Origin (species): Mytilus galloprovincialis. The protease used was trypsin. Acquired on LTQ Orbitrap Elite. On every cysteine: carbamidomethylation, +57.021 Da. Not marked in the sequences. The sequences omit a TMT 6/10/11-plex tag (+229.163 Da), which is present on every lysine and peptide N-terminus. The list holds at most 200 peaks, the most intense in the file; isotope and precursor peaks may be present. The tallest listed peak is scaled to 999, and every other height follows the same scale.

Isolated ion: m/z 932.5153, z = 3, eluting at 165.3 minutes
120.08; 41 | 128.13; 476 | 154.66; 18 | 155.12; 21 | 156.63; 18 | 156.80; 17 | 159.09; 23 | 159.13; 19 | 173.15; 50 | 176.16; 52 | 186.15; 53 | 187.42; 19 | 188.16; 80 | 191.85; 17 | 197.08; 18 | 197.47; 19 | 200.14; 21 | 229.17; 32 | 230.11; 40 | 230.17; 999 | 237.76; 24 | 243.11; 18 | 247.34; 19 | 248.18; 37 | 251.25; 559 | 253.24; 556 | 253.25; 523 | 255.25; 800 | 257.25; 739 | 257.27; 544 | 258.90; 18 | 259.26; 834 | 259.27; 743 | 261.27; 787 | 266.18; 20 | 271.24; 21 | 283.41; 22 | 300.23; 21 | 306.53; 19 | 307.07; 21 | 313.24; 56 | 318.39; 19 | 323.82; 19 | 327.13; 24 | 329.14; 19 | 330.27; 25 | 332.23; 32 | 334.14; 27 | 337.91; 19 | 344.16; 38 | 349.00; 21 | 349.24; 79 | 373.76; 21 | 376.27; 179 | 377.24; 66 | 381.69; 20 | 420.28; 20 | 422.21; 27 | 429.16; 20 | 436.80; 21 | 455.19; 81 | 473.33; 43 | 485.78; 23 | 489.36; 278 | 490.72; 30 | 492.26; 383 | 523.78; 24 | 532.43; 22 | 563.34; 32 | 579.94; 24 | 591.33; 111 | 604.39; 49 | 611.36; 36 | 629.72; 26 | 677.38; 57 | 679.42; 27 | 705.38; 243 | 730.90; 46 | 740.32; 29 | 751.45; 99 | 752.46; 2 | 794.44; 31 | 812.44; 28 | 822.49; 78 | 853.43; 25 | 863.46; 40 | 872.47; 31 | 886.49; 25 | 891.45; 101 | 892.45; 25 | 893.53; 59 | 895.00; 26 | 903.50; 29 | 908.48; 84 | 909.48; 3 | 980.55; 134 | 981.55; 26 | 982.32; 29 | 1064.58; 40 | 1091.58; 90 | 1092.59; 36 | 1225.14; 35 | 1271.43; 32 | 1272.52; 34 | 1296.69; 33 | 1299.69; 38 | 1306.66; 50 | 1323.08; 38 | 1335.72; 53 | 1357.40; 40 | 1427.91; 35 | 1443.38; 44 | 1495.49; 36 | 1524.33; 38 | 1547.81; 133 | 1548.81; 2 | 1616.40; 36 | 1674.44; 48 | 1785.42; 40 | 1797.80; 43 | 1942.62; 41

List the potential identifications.
FDVNWKPDNQISAAFDLK (prob. 99%)

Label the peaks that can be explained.
  120.08 imm. F
  128.13 tag reporter
  159.09 imm. W
  230.17 cleaved tag
  349.24 a1
  376.27 y1
  377.24 b1
  489.36 y2
  492.26 b2
  563.34 a3
  591.33 b3
  604.39 y3
  611.36 y9(2+)
  677.38 a4
  705.38 b4
  730.90 b8(2+)
  751.45 y4
  752.46 y4 iso1
  822.49 y5
  863.46 a5
  891.45 b5
  892.45 b5 iso1
  893.53 y6
  908.48 b11(2+)
  980.55 y7
  981.55 y7 iso1
  1547.81 y12
  1548.81 y12 iso1

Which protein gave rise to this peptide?
Vitellinogen open beta-sheet domain-containing protein (MGAL_10B011716, A0A8B6HL13), residues 936 to 953.